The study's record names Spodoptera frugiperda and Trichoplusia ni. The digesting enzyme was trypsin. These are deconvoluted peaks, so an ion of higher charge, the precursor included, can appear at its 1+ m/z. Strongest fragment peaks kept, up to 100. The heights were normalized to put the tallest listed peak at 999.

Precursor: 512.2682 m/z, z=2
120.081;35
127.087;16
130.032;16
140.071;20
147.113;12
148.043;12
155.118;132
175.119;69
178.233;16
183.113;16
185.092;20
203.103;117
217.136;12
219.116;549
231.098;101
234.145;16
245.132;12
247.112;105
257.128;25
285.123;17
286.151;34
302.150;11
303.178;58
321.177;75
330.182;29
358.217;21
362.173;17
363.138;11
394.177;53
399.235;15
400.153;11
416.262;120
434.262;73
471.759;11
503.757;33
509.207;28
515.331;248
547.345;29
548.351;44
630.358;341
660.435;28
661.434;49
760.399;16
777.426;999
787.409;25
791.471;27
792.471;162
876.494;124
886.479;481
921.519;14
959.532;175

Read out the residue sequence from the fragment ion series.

The uncharged mass of the precursor at m/z 512.2682 (2+) is 1022.522 Da.

y ions: C-terminus first, starting mass water plus a proton (19.018):
y1 175.119: +156.101 = R
y2 303.178: +128.059 = Q
y3 416.262: +113.084 = L/I
y4 515.331: +99.069 = V
y5 630.358: +115.027 = D
y6 777.426: +147.068 = F
y7 876.494: +99.068 = V
Delta (MH+ - last y): 147.04 = M(+15.99)

b ions: N-terminus first, starting mass one proton (1.007):
b2 247.112: +246.105 = a gap consistent with M(+15.99) + V
b3 394.177: +147.065 = F
b4 509.207: +115.030 = D

M(ox)VFDVIQR matches; calculated mass 1022.522 Da. Telling L from I takes more than these masses.

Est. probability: 99%
Peaks accounted for: {"imm. F": 120.081, "y1+": 175.119, "b2-CH4SO+": 183.113, "a2+": 219.116, "b2+": 247.112, "y2-NH3+": 286.151, "y2+": 303.178, "b3-CH4SO+": 330.182, "int(VFD)": 362.173, "b3+": 394.177, "y3-NH3+": 399.235, "y3+": 416.262, "precursor-NH3++": 503.757, "b4+": 509.207, "y4+": 515.331, "y5+": 630.358, "y6-NH3+": 760.399, "y6+": 777.426, "y7+": 876.494}